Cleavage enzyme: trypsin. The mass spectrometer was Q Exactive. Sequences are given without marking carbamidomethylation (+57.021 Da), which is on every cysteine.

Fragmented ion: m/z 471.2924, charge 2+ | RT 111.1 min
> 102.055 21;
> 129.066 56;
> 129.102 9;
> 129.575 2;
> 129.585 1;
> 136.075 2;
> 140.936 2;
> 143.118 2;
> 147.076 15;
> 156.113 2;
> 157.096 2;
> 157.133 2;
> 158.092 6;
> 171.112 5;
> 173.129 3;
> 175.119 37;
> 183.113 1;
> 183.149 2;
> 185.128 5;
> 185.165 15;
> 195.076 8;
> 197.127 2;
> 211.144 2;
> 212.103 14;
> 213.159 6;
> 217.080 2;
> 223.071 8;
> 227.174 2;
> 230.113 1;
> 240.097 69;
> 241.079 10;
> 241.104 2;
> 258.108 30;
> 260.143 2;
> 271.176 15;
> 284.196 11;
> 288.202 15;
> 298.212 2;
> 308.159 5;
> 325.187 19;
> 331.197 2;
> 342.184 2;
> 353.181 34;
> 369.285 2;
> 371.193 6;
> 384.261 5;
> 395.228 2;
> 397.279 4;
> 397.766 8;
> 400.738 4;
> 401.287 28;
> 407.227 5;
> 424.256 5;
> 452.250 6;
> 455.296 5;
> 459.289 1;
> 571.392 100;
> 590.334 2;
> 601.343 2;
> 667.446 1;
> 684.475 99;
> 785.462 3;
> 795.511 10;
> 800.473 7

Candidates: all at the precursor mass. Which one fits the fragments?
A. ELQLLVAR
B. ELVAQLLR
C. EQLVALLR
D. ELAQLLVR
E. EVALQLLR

C, sequence EQLVALLR. Matched b and y ions: 3 for A, 3 for B, 7 for C, 1 for D and 3 for E.

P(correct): 0.99
Matched peaks: 102.055 is a1 | 143.118 is int VA-CO | 157.133 is int AL-CO | 158.092 is y1-NH3 | 171.112 is int VA | 175.119 is y1 | 185.128 is int AL | 185.165 is int LV-CO | 213.159 is int LV | 227.174 is int LL | 230.113 is a2 | 240.097 is b2-H2O | 241.079 is b2-NH3 | 258.108 is b2 | 271.176 is y2-NH3 | 284.196 is int LVA | 288.202 is y2 | 298.212 is int ALL | 353.181 is b3-H2O | 371.193 is b3 | 384.261 is y3-NH3 | 397.279 is int LVAL | 401.287 is y3 | 452.250 is b4-H2O | 455.296 is y4-NH3 | 571.392 is y5 | 667.446 is y6-NH3 | 684.475 is y6 | 795.511 is y7-NH3